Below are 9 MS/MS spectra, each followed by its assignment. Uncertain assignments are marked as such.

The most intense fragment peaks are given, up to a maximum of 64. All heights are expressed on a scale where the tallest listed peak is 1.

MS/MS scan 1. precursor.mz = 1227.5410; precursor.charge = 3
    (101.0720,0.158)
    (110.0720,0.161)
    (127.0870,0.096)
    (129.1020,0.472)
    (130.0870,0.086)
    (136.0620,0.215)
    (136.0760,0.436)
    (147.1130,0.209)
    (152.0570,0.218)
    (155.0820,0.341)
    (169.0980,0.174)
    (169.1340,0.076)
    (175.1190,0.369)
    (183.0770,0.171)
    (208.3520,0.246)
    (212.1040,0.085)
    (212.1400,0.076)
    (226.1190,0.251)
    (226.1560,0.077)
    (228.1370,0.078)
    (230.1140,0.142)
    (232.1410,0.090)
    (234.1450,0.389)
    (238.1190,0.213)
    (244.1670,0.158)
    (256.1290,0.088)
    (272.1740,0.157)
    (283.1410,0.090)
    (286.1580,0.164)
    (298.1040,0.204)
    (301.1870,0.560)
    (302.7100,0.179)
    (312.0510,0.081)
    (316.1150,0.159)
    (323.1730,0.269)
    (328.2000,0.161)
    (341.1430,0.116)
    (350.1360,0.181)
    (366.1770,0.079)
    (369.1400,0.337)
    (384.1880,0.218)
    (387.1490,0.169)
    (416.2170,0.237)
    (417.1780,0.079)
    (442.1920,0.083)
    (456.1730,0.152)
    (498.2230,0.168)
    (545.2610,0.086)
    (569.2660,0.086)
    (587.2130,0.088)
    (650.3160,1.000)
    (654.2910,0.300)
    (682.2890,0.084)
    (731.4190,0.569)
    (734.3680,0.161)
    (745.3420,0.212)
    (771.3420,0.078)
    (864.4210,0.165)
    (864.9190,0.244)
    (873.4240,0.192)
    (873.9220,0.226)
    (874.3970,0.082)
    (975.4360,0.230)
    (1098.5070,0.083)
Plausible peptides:
1. GGSSYQSQAGQSFNAPGTQPGAGPSAS[+79.9663]DDLKPFGDSK at M+2 - speculative
2. GGSSYQSQAGQSFNAPGTQPGAGPS[+79.9663]ASDDLKPFGDSK at M+2 - speculative
3. GGSSYQS[+79.9663]QAGQSFNAPGTQPGAGPSASDDLKPFGDSK at M+2 - speculative
4. GGSS[+79.9663]YQSQAGQSFNAPGTQPGAGPSASDDLKPFGDSK at M+2 - speculative
The peaks do not settle the modification site.
Peak identities (best match):
147.1130,y1
234.1450,y2
650.3160,y6
129.1020,y1-18
130.0870,y1-17
864.4210,y18-98^2
101.0720,imm Q
136.0760,imm Y
864.9190,y18-98^2 iso1

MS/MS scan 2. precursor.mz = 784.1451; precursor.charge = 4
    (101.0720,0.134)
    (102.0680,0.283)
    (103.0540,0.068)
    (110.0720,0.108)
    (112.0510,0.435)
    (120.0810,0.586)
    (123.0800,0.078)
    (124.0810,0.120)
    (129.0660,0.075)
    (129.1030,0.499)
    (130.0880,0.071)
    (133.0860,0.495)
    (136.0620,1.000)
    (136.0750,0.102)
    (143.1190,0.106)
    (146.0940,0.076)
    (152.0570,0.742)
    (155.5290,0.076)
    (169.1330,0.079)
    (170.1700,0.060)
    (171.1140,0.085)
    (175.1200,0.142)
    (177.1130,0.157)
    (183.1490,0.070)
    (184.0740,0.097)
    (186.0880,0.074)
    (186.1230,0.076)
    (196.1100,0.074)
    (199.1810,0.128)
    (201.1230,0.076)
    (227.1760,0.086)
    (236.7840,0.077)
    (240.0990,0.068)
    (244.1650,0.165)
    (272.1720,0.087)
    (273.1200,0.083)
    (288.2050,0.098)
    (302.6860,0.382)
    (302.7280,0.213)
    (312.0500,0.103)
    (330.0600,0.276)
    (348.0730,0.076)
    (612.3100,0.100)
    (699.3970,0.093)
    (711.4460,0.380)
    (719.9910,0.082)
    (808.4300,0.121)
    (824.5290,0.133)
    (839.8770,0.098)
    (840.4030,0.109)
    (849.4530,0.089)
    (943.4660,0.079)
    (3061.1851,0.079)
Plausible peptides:
1. KLGLDAILGQSSTAVSNTDGKTS[+79.9663]PVGSHSPK at M+1 - speculative
2. KLGLDAILGQSSTAVS[+79.9663]NTDGKTSPVGSHSPK at M+1 - speculative
3. KLGLDAILGQSSTAVSNTDGKT[+79.9663]SPVGSHSPK at M+1 - speculative
4. KLGLDAILGQSSTAVSNT[+79.9663]DGKTSPVGSHSPK at M+1 - speculative
The peaks do not settle the modification site.
Peak identities (best match):
244.1650,y2
612.3100,y6
808.4300,y8
839.8770,y16^2
711.4460,b7
824.5290,b8
129.1030,y1-18
130.0880,y1-17
101.0720,imm Q
110.0720,imm H

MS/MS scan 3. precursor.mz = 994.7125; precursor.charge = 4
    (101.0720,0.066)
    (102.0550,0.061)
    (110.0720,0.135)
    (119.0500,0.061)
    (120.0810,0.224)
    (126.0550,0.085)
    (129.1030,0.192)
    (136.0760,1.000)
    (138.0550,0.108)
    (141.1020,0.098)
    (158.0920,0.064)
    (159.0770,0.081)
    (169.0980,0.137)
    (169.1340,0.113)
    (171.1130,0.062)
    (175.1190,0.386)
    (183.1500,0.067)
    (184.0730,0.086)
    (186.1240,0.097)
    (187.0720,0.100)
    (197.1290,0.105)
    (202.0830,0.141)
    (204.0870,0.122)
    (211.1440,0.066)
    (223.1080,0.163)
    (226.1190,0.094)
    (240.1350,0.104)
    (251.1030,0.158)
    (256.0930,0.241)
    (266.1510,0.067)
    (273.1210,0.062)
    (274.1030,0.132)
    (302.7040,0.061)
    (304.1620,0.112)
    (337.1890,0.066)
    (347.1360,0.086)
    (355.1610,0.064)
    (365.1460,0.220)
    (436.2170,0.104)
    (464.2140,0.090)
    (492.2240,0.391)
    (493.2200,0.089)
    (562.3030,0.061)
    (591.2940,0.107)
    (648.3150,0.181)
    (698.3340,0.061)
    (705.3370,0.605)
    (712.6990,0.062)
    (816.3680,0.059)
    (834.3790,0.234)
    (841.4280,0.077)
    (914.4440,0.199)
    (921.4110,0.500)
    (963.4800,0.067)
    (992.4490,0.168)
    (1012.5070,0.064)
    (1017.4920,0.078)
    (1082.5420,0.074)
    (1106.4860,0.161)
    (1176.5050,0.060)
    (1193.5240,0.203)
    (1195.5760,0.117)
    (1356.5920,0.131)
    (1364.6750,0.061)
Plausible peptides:
1. YSNVSFIGAQRPHGTPDPVS[+79.9663]AVGSLYSNASEGGVGMER at M+2 - tentative
2. YSNVSFIGAQRPHGTPDPVSAVGS[+79.9663]LYSNASEGGVGMER at M+2 - speculative
3. YSNVSFIGAQRPHGT[+79.9663]PDPVSAVGSLYSNASEGGVGMER at M+2 - speculative
The peaks do not settle the modification site.
Peak identities (best match):
175.1190,y1
304.1620,y2
492.2240,y4
591.2940,y5
648.3150,y6
705.3370,y7
834.3790,y8
921.4110,y9
992.4490,y10
1106.4860,y11
1193.5240,y12
1356.5920,y13
251.1030,b2
365.1460,b3
464.2140,b4
914.4440,b17^2
1012.5070,b19^2
158.0920,y1-17
816.3680,y8-18
1176.5050,y12-17
347.1360,b3-18
1082.5420,b21-98^2
223.1080,a2
436.2170,a4
159.0770,int GT
169.1340,int PV-28
171.1130,int IG
184.0730,int SN-18
187.0720,int EG
197.1290,int PV
202.0830,int SN
256.0930,int SEG-18
273.1210,int SNA
274.1030,int SEG
101.0720,imm Q
102.0550,imm E
110.0720,imm H
120.0810,imm F
136.0760,imm Y

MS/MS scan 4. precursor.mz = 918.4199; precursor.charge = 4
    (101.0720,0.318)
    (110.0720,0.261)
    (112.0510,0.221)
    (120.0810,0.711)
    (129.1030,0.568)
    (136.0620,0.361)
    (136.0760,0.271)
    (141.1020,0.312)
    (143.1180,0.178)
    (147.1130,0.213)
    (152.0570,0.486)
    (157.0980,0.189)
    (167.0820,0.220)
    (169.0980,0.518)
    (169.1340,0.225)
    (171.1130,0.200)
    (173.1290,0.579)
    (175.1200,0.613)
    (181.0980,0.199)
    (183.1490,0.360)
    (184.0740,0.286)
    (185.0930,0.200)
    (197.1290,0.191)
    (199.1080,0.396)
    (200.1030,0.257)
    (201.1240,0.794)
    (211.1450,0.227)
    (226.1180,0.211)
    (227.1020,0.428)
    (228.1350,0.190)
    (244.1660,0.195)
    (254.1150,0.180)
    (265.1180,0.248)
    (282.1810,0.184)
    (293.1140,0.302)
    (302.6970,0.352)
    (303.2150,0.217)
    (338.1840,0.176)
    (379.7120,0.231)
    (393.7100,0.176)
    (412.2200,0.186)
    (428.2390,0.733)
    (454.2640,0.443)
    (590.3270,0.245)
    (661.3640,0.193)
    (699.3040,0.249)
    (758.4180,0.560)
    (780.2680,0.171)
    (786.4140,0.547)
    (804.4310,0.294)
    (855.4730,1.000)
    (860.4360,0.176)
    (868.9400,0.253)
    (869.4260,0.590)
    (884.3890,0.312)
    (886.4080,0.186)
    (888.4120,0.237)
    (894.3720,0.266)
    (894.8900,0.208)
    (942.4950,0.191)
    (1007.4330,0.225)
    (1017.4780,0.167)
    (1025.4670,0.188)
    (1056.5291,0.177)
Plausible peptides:
1. SLLPALSQPVAATT[+79.9663]PEPEPASTDSPDEPEEDDRK at M+1 - speculative
2. SLLPALS[+79.9663]QPVAATTPEPEPASTDSPDEPEEDDRK at M+1 - speculative
3. SLLPALSQPVAAT[+79.9663]TPEPEPASTDSPDEPEEDDRK at M+1 - speculative
The peaks do not settle the modification site.
Peak identities (best match):
147.1130,y1
303.2150,y2
888.4120,y7
1007.4330,y18^2
201.1240,b2
129.1030,y1-18
173.1290,a2
101.0720,imm Q

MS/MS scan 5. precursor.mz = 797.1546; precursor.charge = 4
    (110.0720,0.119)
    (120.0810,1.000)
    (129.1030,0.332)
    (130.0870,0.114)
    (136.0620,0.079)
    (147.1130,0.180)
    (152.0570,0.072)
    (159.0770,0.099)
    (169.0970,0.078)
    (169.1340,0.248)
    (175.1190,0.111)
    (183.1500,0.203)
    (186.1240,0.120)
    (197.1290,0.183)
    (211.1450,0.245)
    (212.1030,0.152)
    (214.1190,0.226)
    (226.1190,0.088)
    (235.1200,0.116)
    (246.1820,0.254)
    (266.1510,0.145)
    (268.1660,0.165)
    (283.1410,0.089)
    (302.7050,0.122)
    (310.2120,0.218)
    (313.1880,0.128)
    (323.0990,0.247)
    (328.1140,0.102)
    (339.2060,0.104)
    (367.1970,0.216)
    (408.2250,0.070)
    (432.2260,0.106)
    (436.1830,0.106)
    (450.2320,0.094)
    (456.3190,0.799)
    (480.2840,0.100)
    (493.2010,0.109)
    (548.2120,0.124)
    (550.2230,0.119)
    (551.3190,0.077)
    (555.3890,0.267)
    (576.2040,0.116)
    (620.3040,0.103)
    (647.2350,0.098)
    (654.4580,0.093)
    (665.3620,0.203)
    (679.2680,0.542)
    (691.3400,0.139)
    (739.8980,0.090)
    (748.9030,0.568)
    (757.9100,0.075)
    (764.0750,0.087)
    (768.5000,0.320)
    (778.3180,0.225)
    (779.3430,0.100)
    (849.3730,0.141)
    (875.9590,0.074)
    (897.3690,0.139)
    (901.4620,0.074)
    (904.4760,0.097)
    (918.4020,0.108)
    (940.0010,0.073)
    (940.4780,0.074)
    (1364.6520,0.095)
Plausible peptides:
1. ETS[+79.9663]PVAAAPVATVPHTFSPDDFVNVVPIVK at M+1 - tentative
2. ET[+79.9663]SPVAAAPVATVPHTFSPDDFVNVVPIVK at M+1 - speculative
The peaks do not settle the modification site.
Peak identities (best match):
147.1130,y1
246.1820,y2
456.3190,y4
555.3890,y5
654.4580,y6
768.5000,y7
129.1030,y1-18
130.0870,y1-17
576.2040,b5-18
214.1190,int AAA
268.1660,int PVA
310.2120,int VPI
313.1880,int VNV
328.1140,int PDD
339.2060,int PVAA
110.0720,imm H
120.0810,imm F

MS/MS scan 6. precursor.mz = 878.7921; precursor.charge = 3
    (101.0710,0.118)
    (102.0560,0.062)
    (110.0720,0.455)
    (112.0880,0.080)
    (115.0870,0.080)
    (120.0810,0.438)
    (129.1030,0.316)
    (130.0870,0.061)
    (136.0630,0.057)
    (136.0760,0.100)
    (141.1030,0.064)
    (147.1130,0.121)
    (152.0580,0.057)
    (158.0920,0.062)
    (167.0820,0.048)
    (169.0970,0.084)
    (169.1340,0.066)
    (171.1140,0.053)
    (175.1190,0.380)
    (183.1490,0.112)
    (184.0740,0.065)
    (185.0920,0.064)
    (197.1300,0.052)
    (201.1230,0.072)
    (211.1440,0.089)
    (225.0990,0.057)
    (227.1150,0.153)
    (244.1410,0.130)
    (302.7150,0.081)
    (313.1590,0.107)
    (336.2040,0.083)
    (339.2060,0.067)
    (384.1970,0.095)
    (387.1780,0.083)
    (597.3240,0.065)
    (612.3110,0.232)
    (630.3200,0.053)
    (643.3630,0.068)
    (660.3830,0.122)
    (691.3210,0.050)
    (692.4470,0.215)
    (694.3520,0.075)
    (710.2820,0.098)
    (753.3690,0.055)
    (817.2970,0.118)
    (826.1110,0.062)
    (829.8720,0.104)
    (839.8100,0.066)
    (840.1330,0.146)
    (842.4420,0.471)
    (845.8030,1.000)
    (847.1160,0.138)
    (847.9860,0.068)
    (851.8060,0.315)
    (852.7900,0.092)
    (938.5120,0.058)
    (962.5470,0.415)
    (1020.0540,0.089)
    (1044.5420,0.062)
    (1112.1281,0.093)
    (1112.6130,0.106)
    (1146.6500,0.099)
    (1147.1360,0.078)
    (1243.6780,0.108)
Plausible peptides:
1. SRS[+79.9663]ALDGTAPVRVPSQTAVPIQFR at M+1 - good
Calculated mass: 2632.3486 Da
Matched intensity: 53%
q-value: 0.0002
Stretches of unproven order: S1-R2, A4-L5, G7-A9, P10-V13, P14-V19, P20-F23
Peak identities:
175.1190,y1
660.3830,y5
1243.6780,y11
847.9860,y15^2
962.5470,y18^2
1020.0540,y19^2
1112.1281,y21^2
244.1410,b2
710.2820,b6
158.0920,y1-17
643.3630,y5-17
227.1150,b2-17
313.1590,b3-98
384.1970,b4-98
612.3110,b6-98
597.3240,b12-98^2
938.5120,b19-98^2
845.8030,parent-98^3
141.1030,int AP-28
167.0820,int PS-18
169.0970,int AP
169.1340,int PV-28
171.1140,int AV
183.1490,int PI-28
185.0920,int PS
197.1300,int PV
211.1440,int PI
101.0710,imm Q
112.0880,imm R-17
120.0810,imm F

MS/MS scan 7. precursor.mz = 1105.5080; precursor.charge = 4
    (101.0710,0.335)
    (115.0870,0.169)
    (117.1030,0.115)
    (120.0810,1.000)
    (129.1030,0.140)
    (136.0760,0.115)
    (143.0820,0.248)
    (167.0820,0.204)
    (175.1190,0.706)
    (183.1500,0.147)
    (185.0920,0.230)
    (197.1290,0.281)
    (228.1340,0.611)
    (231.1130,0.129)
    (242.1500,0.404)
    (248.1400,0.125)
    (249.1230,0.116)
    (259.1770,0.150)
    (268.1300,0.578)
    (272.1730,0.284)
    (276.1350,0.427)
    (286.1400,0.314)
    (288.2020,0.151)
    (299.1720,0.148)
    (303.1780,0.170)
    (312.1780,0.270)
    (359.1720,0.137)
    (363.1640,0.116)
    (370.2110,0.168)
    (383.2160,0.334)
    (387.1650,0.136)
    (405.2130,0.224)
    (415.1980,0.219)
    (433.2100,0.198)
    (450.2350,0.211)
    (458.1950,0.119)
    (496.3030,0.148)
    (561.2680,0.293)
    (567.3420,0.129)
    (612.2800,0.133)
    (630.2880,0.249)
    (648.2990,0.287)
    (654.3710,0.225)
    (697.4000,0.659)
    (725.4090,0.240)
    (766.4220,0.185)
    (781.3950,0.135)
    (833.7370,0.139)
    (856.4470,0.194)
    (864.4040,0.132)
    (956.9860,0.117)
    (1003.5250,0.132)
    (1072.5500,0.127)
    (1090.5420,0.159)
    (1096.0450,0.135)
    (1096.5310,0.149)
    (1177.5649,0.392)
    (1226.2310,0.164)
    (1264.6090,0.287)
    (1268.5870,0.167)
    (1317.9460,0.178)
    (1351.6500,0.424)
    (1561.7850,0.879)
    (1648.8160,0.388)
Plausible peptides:
1. AAVQFGAFSLNEEDDIDGDREEPETRPQPPQDS[+79.9663]PVTQPR at M+1 - tentative
Peak identities:
175.1190,y1
272.1730,y2
697.4000,y6
864.4040,y7
143.0820,b2
242.1500,b3
370.2110,b4
766.4220,y7-98
115.0870,a2
276.1350,int FGA
286.1400,int IDG
299.1720,int AVQ
415.1980,int REE
101.0710,imm Q
120.0810,imm F

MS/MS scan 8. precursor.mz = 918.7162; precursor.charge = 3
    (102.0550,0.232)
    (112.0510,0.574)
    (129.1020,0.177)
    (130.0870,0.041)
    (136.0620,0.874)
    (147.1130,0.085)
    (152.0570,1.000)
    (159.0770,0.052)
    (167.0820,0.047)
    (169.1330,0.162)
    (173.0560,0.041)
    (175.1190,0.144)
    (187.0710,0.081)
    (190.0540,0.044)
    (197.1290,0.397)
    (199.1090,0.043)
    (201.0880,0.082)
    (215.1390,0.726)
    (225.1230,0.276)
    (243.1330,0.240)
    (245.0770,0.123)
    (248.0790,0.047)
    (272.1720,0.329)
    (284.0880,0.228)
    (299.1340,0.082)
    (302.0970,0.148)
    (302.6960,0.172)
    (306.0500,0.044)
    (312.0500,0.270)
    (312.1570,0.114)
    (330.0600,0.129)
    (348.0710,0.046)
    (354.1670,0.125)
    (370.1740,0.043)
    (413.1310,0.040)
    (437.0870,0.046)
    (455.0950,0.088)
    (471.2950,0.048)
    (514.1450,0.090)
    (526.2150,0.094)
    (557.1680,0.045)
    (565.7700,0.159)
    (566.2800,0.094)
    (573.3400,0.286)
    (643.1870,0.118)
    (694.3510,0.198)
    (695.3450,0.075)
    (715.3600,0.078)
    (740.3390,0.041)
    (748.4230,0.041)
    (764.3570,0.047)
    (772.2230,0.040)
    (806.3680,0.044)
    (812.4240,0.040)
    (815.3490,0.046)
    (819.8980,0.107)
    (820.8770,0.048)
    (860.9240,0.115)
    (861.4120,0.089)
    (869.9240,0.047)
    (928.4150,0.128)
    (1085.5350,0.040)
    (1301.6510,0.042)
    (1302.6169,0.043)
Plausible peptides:
1. ELEGDEAGTGT[+79.9663]PVDTSSVTSS[+79.9663]PSNKK at M+1 - speculative
2. ELEGDEAGTGTPVDTSS[+79.9663]VTSS[+79.9663]PSNKK at M+1 - speculative
3. ELEGDEAGTGTPVDTS[+79.9663]SVTSS[+79.9663]PSNKK at M+1 - speculative
4. ELEGDEAGTGTPVDT[+79.9663]SSVTSS[+79.9663]PSNKK at M+1 - speculative
The peaks do not settle the modification site.
Peak identities (best match):
147.1130,y1
573.3400,y5
740.3390,y6
928.4150,y8
1302.6169,y12
243.1330,b2
129.1020,y1-18
130.0870,y1-17
225.1230,b2-18
354.1670,b3-18
526.2150,b5-18
102.0550,a1
215.1390,a2
284.0880,int EGD-18
299.1340,int PSN
302.0970,int EGD
312.1570,int PVD

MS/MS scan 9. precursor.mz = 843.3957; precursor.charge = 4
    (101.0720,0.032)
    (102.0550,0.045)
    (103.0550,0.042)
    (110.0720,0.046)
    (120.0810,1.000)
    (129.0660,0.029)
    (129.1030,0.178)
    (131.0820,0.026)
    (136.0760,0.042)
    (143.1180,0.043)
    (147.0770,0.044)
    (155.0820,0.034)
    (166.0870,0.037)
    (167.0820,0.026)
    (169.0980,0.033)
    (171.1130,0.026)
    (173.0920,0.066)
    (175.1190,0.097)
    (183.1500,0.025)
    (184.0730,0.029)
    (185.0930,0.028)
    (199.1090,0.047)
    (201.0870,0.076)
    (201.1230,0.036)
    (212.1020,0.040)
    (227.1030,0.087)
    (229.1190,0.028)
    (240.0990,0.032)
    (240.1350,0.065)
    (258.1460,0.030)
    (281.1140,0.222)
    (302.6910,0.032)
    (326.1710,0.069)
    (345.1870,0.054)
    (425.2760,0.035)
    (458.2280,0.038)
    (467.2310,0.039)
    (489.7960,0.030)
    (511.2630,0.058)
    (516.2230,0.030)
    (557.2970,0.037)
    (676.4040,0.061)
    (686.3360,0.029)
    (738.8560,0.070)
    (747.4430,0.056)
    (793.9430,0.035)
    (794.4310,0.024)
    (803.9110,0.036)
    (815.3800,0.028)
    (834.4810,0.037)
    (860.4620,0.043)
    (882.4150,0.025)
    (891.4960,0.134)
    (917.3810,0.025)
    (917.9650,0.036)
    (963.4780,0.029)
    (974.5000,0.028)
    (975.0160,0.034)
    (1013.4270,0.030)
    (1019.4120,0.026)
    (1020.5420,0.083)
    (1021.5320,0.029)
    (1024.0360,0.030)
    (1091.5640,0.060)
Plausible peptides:
1. TSRPS[+79.9663]PSHTPFKS[+79.9663]PSPGIEQAEGSASTLLSR at M+1 - tentative
2. TSRPS[+79.9663]PSHTPFKSPS[+79.9663]PGIEQAEGSASTLLSR at M+1 - speculative
The peaks do not settle the modification site.
Peak identities (best match):
175.1190,y1
676.4040,y6
747.4430,y7
834.4810,y8
891.4960,y9
1020.5420,y10
1091.5640,y11
345.1870,b3
516.2230,b9^2
511.2630,b5-98
1013.4270,b9-18
467.2310,b9-98^2
143.1180,int GI-28
155.0820,int PG
167.0820,int PS-18
171.1130,int GI
173.0920,int AE-28
185.0930,int PS
199.1090,int TP
201.0870,int AE
201.1230,int LS
101.0720,imm Q
102.0550,imm E
110.0720,imm H
120.0810,imm F

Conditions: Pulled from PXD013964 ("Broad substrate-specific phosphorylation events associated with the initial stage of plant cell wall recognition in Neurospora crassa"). The biological source of the sample is Neurospora crassa. Enzymatic digestion was performed using trypsin. MS/MS acquired on Q Exactive.